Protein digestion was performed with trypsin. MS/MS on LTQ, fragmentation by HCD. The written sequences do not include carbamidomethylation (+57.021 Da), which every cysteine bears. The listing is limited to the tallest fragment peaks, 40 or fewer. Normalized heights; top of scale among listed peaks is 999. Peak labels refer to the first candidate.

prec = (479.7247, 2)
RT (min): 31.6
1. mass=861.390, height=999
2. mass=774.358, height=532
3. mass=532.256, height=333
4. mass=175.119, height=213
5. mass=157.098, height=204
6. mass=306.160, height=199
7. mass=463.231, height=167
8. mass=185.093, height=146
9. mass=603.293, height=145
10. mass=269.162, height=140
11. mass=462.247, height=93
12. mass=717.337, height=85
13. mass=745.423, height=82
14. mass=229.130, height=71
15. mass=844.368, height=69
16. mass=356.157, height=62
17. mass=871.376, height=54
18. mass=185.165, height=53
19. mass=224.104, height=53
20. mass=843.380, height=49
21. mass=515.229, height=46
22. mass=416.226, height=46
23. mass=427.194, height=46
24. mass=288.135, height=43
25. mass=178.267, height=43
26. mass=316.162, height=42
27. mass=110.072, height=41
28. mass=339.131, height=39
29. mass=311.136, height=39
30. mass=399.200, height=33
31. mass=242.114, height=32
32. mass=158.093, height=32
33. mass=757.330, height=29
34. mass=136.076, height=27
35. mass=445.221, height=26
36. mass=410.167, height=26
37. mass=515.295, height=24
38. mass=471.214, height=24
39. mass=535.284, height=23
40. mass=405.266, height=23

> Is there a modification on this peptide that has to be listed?
No, nothing to report.

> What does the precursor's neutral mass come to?
Mass (neutral) 957.435 Da, computed as (m/z − 1.00728) × 2.

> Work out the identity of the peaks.
175.119 y1 +R, 306.160 y2 +M, 532.256 y4 +PE, 603.293 y5 +A, 717.337 y6 +N, 774.358 y7 +G, 861.390 y8 +S, 185.093 b2 +PS, 242.114 b3 +G, 356.157 b4 +N, 427.194 b5 +A, 158.093 y1-17, 515.229 y4-17, 757.330 y7-17, 843.380 y8-18, 844.368 y8-17, 224.104 b3-18, 339.131 b4-17, 410.167 b5-17, 157.098 a2, 399.200 a5, 471.214 precursor-17(2+)

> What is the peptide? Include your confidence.
1. PSGNAPEMR (confident, 99%)